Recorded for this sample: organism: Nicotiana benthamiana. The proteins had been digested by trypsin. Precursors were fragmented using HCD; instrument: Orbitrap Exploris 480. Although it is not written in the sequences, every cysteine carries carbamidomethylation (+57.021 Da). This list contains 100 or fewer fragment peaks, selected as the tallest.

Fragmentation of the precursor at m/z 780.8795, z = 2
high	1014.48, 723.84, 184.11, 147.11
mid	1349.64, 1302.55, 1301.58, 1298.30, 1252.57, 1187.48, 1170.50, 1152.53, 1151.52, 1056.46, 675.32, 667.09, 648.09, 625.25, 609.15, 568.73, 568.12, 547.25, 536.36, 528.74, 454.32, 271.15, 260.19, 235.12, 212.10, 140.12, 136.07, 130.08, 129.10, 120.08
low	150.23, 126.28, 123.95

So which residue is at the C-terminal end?
The residue is lysine (K).

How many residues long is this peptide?
13 amino acid residues.

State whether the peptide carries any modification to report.
No modification to report.

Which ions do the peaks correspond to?
y1 = 147.11; y2 = 260.19; y8 = 1014.48; y10 = 1252.57; y11 = 1349.64; y11²⁺ = 675.32; y12²⁺ = 723.84; b2 = 212.10; b5 = 547.25; b10 = 1170.50; y1-H2O = 129.10; y1-NH3 = 130.08; a2 = 184.11; int(HP) = 235.12; imm F = 120.08; imm Y = 136.07

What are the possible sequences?
NPPTHPSYFEMIK
Probability correct: 99%